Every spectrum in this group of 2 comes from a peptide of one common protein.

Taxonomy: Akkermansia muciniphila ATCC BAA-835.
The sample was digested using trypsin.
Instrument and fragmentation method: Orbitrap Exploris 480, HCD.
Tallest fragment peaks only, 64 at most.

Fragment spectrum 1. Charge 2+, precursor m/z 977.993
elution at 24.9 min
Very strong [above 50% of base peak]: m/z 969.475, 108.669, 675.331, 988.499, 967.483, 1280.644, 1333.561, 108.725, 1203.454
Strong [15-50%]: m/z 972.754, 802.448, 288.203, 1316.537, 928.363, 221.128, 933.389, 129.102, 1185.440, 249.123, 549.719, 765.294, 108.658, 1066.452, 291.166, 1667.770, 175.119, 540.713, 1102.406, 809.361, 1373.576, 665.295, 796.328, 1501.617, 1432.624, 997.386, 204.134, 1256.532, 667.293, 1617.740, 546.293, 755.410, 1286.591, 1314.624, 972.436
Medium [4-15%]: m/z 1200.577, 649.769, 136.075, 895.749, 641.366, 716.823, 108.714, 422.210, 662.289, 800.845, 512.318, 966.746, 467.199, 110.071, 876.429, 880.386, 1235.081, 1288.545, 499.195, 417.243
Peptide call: RILEENPDVVDEEELR
Conf.: confident
Peak labels:
y1	175.119
y2	288.203
y3	417.243
b4	512.318
y4	546.293
b5	641.366
y5	675.331
b6	755.410
b8	967.483
precursor-NH3++	969.475
y8	988.499
y10	1200.577
b11	1280.644
y11	1314.624
b14	1667.770

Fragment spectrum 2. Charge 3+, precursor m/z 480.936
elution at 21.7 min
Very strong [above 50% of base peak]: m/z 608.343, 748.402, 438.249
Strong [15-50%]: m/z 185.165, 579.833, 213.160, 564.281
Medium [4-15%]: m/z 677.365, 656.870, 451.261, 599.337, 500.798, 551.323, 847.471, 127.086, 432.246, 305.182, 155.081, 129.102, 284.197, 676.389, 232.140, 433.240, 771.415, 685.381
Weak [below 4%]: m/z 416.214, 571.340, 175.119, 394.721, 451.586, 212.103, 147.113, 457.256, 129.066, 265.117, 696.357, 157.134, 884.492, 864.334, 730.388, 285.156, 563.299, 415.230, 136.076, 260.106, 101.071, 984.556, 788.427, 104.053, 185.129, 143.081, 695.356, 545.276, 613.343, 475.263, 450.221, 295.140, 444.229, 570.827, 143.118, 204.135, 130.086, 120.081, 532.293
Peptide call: AGPGGTVIGTLREGR
Conf.: confident
Peak labels:
a2	101.071
b2	129.066
y1	175.119
GPG internal	212.103
y2	232.140
y7++	394.721
y13+++	438.249
y8++	451.261
y14+++	457.256
precursor-NH3+++	475.263
y9++	500.798
b12-NH3++	532.293
y10++	551.323
y11-H2O++	570.827
y11++	579.833
y12-H2O++	599.337
y12++	608.343
y5-NH3	613.343
y13++	656.870
y14++	685.381
y7-NH3	771.415
y8-NH3	884.492

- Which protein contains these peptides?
  Phosphoribosylformylglycinamidine cyclo-ligase (Amuc_0457, B2UNI3).

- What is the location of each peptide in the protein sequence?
  RILEENPDVVDEEELR (199-214), AGPGGTVIGTLREGR (310-324).

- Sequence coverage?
  31 of 333 residues covered (9%).